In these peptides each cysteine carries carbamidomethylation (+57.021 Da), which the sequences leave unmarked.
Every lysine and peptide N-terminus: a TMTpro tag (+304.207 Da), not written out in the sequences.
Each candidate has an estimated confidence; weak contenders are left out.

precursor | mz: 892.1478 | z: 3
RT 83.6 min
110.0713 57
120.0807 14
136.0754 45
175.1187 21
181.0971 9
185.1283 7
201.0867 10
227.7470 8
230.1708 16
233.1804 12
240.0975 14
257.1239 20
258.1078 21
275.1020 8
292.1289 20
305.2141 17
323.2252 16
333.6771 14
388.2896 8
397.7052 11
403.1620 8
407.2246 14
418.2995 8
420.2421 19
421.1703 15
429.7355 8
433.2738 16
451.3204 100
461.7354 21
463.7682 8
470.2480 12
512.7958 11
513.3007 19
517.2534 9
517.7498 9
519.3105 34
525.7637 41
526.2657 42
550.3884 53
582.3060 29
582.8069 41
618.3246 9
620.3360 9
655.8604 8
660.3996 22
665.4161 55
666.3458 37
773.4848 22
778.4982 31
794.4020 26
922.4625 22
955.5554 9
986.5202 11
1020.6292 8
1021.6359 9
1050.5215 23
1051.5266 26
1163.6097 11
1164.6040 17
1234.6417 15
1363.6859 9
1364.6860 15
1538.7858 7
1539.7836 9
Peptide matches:
1) DVM[+15.9949]QQQLAEYQELLDVK: 0.99
Mods: oxidation on M3; Chemical formula: C105[13C]14H194N24[15N]4O38S; Theoretical neutral mass: 2673.4181 Da; Error: +1.3 ppm; Matched intensity: 45%; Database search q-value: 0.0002
Labelled peaks:
136.0754 → Y immonium
305.2141 → tag ion
403.1620 → int. EYQ-H2O
420.2421 → b1
421.1703 → int. EYQ
451.3204 → y1
519.3105 → b2
550.3884 → y2
665.4161 → y3
666.3458 → b3
778.4982 → y4
794.4020 → b4
922.4625 → b5
986.5202 → b6-CH4SO
1020.6292 → y6
1021.6359 → y6 13C
1050.5215 → b6
1051.5266 → b6 13C
1163.6097 → b7
1234.6417 → b8
1363.6859 → b9

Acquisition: Species sampled: Homo sapiens. Recorded for this sample: material: cells. The digestion used trypsin. Fragmentation used: HCD.